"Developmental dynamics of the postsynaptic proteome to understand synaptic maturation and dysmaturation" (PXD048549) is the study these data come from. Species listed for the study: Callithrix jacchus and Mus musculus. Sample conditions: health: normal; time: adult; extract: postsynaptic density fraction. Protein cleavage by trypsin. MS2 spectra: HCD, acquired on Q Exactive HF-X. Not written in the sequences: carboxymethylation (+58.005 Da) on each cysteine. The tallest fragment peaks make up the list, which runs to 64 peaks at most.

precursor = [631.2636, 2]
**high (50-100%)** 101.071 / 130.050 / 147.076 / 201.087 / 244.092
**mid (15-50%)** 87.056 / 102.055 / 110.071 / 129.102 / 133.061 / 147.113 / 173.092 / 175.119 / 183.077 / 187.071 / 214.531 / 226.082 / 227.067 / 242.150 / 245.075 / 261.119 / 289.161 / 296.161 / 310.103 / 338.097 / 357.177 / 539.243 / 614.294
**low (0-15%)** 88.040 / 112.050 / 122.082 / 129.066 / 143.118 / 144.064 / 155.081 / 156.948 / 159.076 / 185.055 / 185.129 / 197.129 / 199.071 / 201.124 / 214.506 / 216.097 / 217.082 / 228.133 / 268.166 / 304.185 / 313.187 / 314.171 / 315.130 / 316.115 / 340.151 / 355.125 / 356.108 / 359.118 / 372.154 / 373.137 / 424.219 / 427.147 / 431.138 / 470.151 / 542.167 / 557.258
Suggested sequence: EALQDAEDENQ
Probability: 99%
Mods: none
Chemical formula: C49H76N14O25
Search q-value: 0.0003
Protein: 14-3-3 protein epsilon (YWHAE, F7GZ27)
Taxon: Callithrix jacchus
Precursor neutral mass: 1260.513 Da
Order not shown by the fragments: E1-A2, Q4-D5, A6-E9
Peaks accounted for:
- 87.056: immonium N
- 88.040: immonium D
- 101.071: immonium Q
- 102.055: a1
- 129.066: y1-H2O
- 130.050: y1-NH3
- 147.076: y1
- 173.092: a2
- 183.077: b2-H2O
- 201.087: b2
- 244.092: y2-NH3
- 261.119: y2
- 296.161: b3-H2O
- 313.187: internal ALQ
- 314.171: b3
- 315.130: internal QDA
- 316.115: internal DAE
- 357.177: internal LQD
- 359.118: internal DEN
- 372.154: y3-H2O
- 373.137: y3-NH3
- 424.219: b4-H2O
- 431.138: internal DAED
- 539.243: b5-H2O
- 557.258: b5